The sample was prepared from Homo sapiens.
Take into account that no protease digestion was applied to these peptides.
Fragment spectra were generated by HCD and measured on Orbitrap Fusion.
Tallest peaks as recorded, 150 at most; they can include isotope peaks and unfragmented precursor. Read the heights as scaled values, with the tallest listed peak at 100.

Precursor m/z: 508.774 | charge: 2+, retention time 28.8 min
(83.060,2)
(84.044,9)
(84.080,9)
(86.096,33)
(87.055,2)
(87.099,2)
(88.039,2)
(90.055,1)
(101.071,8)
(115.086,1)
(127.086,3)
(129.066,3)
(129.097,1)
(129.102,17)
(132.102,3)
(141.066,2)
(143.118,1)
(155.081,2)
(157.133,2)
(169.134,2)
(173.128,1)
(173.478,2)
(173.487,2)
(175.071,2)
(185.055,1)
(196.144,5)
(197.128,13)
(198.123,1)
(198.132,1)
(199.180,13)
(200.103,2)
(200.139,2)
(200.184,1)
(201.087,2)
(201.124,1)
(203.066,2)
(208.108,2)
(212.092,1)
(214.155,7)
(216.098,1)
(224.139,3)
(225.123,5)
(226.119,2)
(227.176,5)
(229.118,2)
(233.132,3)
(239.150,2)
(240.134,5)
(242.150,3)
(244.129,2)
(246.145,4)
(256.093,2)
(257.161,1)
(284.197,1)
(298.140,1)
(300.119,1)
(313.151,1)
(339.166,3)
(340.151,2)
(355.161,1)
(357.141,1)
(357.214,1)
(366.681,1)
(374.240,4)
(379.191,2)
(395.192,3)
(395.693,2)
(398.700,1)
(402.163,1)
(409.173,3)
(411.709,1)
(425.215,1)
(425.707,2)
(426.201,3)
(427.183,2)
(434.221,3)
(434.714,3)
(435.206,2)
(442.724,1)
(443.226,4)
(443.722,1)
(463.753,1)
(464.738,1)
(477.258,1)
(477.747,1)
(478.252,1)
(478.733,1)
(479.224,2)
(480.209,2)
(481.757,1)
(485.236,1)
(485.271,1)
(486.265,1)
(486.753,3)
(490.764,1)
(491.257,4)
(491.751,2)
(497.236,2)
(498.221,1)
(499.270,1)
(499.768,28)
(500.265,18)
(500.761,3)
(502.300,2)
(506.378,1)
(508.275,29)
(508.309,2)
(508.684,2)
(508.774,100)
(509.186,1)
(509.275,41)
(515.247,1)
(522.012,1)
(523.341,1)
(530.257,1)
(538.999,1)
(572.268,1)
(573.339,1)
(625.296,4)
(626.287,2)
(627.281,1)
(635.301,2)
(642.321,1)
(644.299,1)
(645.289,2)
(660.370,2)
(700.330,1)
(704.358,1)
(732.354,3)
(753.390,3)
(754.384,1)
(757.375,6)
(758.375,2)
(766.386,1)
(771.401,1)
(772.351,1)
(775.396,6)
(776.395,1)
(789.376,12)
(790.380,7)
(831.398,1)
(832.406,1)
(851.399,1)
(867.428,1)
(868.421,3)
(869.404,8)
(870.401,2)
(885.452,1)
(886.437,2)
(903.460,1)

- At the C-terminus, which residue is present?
  Leucine or isoleucine, L/I.

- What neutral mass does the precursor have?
  1015.533 Da, where the mass equals 2 times (m/z − 1.00728).

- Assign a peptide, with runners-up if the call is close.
  1. QLDSAQKNL (prob. 0.99)

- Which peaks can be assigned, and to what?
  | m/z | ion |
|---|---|
| 132.102 | y1 |
| 246.145 | y2 |
| 374.240 | y3 |
| 502.300 | y4 |
| 573.339 | y5 |
| 660.370 | y6 |
| 775.396 | y7 |
| 242.150 | b2 |
| 515.247 | b5 |
| 771.401 | b7 |
| 885.452 | b8 |
| 443.226 | b8²⁺ |
| 229.118 | y2-NH3 |
| 357.214 | y3-NH3 |
| 485.271 | y4-NH3 |
| 224.139 | b2-H2O |
| 225.123 | b2-NH3 |
| 339.166 | b3-H2O |
| 340.151 | b3-NH3 |
| 426.201 | b4-H2O |
| 427.183 | b4-NH3 |
| 497.236 | b5-H2O |
| 498.221 | b5-NH3 |
| 625.296 | b6-H2O |
| 753.390 | b7-H2O |
| 867.428 | b8-H2O |
| 868.421 | b8-NH3 |
| 434.221 | b8-H2O²⁺ |
| 434.714 | b8-NH3²⁺ |
| 101.071 | a1 |
| 214.155 | a2 |
| 499.768 | parent-H2O²⁺ |
| 508.774 | parent²⁺ |
| 175.071 | DS-CO internal |
| 185.055 | DS-H2O internal |
| 200.103 | AQ internal |
| 203.066 | DS internal |
| 257.161 | QK internal |
| 402.163 | DSAQ internal |
| 84.044 | imm(Q-NH3) |
| 84.080 | imm(K-NH3) |
| 86.096 | imm(L/I) |
| 87.055 | imm(N) |
| 88.039 | imm(D) |
| 87.099 | imm(L/I)+i |
| 500.265 | parent-H2O²⁺+i |
| 509.275 | parent²⁺+i |
| 776.395 | y7+i |
Likely also present: LLGPSDKSQA (2+), giving y1 90.055, b2 227.176, b3 284.197, y6 635.301, y7 732.354, y8 789.376